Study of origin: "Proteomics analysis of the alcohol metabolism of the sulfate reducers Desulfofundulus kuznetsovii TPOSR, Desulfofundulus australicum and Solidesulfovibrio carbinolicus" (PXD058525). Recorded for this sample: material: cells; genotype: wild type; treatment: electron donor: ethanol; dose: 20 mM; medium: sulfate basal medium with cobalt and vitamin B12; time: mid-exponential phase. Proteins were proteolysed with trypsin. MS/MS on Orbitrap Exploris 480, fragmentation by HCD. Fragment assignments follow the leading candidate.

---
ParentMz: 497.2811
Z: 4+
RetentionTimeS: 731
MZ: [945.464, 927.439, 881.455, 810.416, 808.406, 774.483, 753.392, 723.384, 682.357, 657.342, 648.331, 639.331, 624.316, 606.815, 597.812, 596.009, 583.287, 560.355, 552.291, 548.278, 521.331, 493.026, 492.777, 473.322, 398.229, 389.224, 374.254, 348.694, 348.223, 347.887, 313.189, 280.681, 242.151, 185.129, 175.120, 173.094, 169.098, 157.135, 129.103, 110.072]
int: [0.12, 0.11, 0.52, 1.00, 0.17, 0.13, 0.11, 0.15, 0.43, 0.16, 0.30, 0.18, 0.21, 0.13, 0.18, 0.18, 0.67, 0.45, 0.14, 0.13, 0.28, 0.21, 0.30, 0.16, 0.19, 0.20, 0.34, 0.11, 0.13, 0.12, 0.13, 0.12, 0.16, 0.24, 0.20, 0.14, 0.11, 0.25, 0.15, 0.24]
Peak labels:
560.355 → y5
374.254 → y3
492.777 → prec-H2O^4+
648.331 → b13-H2O^2+
521.331 → y10^2+
110.072 → immonium H
493.026 → prec-NH3^4+
175.120 → y1
596.009 → y17^3+
597.812 → b12-H2O^2+
808.406 → b8
473.322 → y4
657.342 → b13^2+
173.094 → a2
348.223 → y10^3+ isotope
774.483 → y7
548.278 → b11-H2O^2+
606.815 → b12^2+
280.681 → y5^2+
945.464 → b9
347.887 → y10^3+
169.098 → internal AP
927.439 → b9-H2O
Top hit: EAPRPGEAHPAVTLSVAKR
ID confidence: confident, 99%
Alternative assignments: -
Modified residues: none
Chemical formula: C86H144N28O26
Calculated monoisotopic mass: 1985.0807 Da
Precursor error: +7.4 ppm
Protein match: Multidrug transporter AcrB (C3Y92_00850, A0A4P6HHP1)
Observed mass: 1985.095 Da
Residues the ladder does not order: E1-A2, P3-A8, P10-V12, A17-K18